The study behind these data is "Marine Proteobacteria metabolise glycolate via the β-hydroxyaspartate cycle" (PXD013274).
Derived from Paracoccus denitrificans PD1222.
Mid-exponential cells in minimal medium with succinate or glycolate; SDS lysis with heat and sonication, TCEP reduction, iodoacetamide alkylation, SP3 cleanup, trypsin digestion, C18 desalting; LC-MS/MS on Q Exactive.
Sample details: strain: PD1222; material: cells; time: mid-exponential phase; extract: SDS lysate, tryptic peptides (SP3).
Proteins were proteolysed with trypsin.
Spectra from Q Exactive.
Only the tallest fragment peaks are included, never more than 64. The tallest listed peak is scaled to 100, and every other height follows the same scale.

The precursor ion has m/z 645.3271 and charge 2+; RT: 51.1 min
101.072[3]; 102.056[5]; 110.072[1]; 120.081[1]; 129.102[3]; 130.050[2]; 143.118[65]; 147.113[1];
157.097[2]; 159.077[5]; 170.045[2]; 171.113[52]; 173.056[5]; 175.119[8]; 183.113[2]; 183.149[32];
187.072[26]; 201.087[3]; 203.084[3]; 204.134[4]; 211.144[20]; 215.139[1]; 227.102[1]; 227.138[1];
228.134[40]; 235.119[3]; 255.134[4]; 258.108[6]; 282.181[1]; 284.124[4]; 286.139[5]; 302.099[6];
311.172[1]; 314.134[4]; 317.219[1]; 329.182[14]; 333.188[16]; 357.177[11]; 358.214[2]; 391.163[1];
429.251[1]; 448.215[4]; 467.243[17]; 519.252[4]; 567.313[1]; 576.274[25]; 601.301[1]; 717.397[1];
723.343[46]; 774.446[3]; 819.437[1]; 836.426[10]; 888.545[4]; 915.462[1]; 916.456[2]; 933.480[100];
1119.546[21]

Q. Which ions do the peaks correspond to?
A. y1 +R 175.119; y3 +AS 333.188; y4 +D 448.215; y5 +A 519.252; y6 +G 576.274; y7 +F 723.343; y8 +I 836.426; y9 +P 933.480; y9^2+ 467.243; y11 +GE 1119.546; b2 +AV 171.113; b3 +G 228.134; b4 +E 357.177; b6 +PI 567.313; y9-H2O 915.462; y9-NH3 916.456; y12-NH3^2+ 601.301; a2 143.118; a4 329.182; VG-CO internal 129.102; VG internal 157.097; AS internal 159.077; PI-CO internal 183.149; GE internal 187.072; PI internal 211.144; EP internal 227.102; ADA internal 258.108; GEP internal 284.124; VGE internal 286.139; PIF internal 358.214; FGAD internal 391.163; imm E 102.056; imm F 120.081

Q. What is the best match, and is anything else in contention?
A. AVGEPIFGADASR 0.99

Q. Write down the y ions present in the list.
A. y1, y3, y4, y5, y6, y7, y8, y9 and y11.

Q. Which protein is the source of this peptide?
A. 2-octaprenylphenol hydroxylase (Pden_4510, A1BAN0), residues 363 to 375.

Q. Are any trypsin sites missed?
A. There are none.